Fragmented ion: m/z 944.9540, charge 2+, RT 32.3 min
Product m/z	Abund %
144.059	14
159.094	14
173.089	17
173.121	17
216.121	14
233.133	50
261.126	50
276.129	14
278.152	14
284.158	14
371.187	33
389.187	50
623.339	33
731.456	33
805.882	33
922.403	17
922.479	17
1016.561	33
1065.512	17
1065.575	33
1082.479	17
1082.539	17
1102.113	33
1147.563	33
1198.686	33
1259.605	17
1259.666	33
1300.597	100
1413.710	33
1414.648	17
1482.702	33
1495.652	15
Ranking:
1. M[+15.9949]LQSLGYNDLDEFLSK (prob. 90%)
Modifications: oxidation on M1; Formula: C83H129N19O29S; Mass error: +0.5 ppm; Matched intensity: 43%; Precursor neutral mass: 1887.893 Da; Residues the ladder does not order: M1-L2, G6-D11, E12-K16
Ions assigned:
- y_5, 623.339
- y_11, 1300.597
- y_12, 1413.710
- b_2, 261.126
- b_3, 389.187
- y_13-H2O, 1482.702
- y_14-H2O^2+, 805.882
- a_2, 233.133

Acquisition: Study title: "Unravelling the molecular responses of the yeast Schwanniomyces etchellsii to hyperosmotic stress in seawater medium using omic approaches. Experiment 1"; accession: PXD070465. Sample details: organism: Schwanniomyces etchellsii; strain: CECT 11406; material: yeast cells. Proteins were digested with trypsin. Note that the instrument was TripleTOF 6600+.